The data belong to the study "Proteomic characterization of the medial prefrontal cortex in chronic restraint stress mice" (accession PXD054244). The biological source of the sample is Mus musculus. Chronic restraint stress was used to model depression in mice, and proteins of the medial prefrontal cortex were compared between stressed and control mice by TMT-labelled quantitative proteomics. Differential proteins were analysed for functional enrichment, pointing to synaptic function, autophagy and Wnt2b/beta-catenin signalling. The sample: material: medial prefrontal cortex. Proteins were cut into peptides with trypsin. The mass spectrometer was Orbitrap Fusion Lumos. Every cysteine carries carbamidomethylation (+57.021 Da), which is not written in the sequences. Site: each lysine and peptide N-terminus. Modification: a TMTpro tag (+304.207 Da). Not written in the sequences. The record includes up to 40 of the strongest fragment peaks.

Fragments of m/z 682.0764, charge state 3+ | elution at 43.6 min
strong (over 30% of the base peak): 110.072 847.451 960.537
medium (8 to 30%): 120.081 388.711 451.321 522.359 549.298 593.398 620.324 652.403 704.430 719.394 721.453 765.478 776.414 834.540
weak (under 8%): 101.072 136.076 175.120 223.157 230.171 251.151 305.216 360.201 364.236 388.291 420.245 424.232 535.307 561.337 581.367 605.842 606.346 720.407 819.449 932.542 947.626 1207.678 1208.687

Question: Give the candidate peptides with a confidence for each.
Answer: {"DEAVGALHLIQAAK": 0.99}

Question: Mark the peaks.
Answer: 451.321 [y1] | 522.359 [y2] | 593.398 [y3] | 721.453 [y4] | 834.540 [y5] | 947.626 [y6] | 420.245 [b1] | 620.324 [b3] | 719.394 [b4] | 776.414 [b5] | 847.451 [b6] | 960.537 [b7] | 549.298 [b8++] | 605.842 [b9++] | 704.430 [y4-NH3] | 932.542 [a7] | 223.157 [internal LH-CO] | 251.151 [internal LH] | 364.236 [internal LHL] | 101.072 [immonium Q] | 110.072 [immonium H] | 305.216 [intact tag] | 606.346 [b9++ 13C]

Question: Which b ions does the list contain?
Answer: b1, b3, b4, b5, b6, b7, b8 and b9.

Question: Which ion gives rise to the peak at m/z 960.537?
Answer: m/z: 960.537 | Ion: b7 | Description: the first 7 residues (DEAVGAL), charge 1+